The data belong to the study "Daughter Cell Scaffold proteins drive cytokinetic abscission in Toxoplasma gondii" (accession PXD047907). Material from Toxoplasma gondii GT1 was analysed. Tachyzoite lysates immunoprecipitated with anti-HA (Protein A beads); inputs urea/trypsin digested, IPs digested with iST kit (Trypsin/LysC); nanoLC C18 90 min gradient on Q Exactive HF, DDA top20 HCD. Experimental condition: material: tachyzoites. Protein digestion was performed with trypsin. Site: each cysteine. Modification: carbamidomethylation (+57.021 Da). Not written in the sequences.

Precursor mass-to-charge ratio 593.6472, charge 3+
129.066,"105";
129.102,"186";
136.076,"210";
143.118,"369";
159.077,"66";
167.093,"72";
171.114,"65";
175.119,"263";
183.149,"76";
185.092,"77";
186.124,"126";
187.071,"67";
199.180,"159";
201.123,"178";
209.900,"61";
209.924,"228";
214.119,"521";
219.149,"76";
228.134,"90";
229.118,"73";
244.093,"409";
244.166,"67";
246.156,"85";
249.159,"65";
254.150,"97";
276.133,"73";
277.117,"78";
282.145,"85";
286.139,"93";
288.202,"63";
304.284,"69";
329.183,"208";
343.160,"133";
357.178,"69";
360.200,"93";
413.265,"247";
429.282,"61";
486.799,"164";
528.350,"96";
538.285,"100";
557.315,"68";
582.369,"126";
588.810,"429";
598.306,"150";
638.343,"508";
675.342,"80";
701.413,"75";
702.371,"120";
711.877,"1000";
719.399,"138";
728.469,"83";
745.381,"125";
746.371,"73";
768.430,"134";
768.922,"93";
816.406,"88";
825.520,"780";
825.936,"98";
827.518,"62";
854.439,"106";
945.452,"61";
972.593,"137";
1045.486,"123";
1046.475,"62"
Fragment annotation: y1 +R 175.119, y6 719.399, y6++ 360.200, y9++ +LNE 538.285, y10++ +T 588.810, y11++ +V 638.343, y12++ +F 711.877, y14++ +DI 825.936, y15++ +G 854.439, b2 +AG 129.066, b3 +D 244.093, b4 +I 357.178, y6-NH3 702.371, y8-NH3 945.452, a4 329.183, int(GDI) 286.139
Candidate peptides:
1. AGDIFVTLNEPSGFRR, 99%
Mods: none | Molecular formula: C79H123N23O24 | Monoisotopic mass: 1777.9111 Da | Mass error: +4.9 ppm | Explained intensity: 37% | Protein match: Putative aminopeptidase n (TGGT1_224460, S7UWT6) | Protein positions: 192-207